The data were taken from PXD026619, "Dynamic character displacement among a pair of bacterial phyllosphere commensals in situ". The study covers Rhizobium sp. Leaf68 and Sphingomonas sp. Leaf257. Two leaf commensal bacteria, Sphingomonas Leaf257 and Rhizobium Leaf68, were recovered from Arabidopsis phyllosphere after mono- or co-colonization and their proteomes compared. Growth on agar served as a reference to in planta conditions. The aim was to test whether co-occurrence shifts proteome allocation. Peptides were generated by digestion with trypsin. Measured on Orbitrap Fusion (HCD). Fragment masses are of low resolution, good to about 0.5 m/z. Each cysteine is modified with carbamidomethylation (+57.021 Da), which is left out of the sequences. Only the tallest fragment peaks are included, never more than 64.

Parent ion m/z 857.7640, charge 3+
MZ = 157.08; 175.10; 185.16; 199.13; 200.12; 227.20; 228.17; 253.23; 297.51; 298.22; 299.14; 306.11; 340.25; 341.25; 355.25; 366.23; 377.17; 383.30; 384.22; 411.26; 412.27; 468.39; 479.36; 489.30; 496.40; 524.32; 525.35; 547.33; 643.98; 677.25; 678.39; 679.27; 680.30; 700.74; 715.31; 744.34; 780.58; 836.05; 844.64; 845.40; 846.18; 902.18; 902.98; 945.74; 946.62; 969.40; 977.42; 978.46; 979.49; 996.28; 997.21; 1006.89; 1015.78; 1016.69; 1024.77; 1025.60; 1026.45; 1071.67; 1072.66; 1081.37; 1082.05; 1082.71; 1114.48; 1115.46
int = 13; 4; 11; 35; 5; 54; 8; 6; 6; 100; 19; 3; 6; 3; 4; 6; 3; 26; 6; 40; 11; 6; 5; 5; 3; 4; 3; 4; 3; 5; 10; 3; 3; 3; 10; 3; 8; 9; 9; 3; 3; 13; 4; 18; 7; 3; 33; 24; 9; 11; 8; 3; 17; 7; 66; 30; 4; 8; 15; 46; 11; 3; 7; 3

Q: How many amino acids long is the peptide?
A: The peptide is 24 residues long.

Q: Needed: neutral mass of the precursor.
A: First m/z − 1.00728, then × 3: 2570.270 Da.

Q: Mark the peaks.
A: 175.10 = y1, 306.11 = y2, 377.17 = y3, 547.33 = y5, 678.39 = y6, 977.42 = y9, 489.30 = y9^2+, 1114.48 = y10, 780.58 = y14^2+, 844.64 = y15^2+, 902.18 = y16^2+, 945.74 = y17^2+, 996.28 = y18^2+, 1024.77 = y19^2+, 1081.37 = y20^2+, 227.20 = b2, 298.22 = b3, 411.26 = b4, 524.32 = b5, 157.08 = y1-H2O, 199.13 = a2, 383.30 = a4, 496.40 = a5, 412.27 = b4 iso1, 679.27 = y6 iso1, 978.46 = y9 iso1, 1115.46 = y10 iso1

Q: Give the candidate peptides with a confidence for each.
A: ILAILGTSDQCIATHPSDMAVAMR - very strong, 99%

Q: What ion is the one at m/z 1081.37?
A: m/z 1081.37 is due to y20^2+, that is, the last 20 residues (LGTSDQCIATHPSDMAVAMR), charge 2+.

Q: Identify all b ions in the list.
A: b2, b3, b4 and b5.